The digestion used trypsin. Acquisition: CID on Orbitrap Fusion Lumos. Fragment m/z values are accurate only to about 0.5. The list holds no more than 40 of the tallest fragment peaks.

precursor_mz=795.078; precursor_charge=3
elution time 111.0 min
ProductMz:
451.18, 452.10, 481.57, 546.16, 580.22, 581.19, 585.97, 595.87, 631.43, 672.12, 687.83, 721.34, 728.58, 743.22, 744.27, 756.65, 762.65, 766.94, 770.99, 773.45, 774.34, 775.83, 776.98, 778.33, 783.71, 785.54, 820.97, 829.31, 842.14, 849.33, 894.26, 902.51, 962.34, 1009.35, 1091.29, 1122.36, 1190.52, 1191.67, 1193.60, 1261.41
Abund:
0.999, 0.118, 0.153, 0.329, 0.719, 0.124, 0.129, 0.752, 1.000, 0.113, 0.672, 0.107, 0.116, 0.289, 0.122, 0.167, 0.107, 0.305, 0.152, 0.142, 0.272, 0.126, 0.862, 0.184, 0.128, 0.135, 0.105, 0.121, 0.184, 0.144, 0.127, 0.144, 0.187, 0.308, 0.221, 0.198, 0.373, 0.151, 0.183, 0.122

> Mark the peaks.
y1 (451.18); y1 iso1 (452.10); b8^2 (546.16); y2 (580.22); y2 iso1 (581.19); b9^2 (595.87); b10^2 (631.43); b11^2 (687.83); y3 (743.22); y3 iso1 (744.27); b5 (778.33); b13^2 (820.97); b6 (849.33); y4 (894.26); b14^2 (902.51); b7 (962.34); y5 (1009.35); y6 (1122.36); b9 (1190.52); b9 iso1 (1191.67)

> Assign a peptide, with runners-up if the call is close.
[TMTpro]-GDLSTALEVAIDC[Trioxidation]YEK[TMTpro] (confidence 0.90)

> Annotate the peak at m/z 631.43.
The ion b10^2 gives the peak at m/z 631.43; it corresponds to the first 10 residues (GDLSTALEVA), charge 2+.

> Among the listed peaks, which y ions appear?
y1, y2, y3, y4, y5 and y6.

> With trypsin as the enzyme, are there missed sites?
No, none.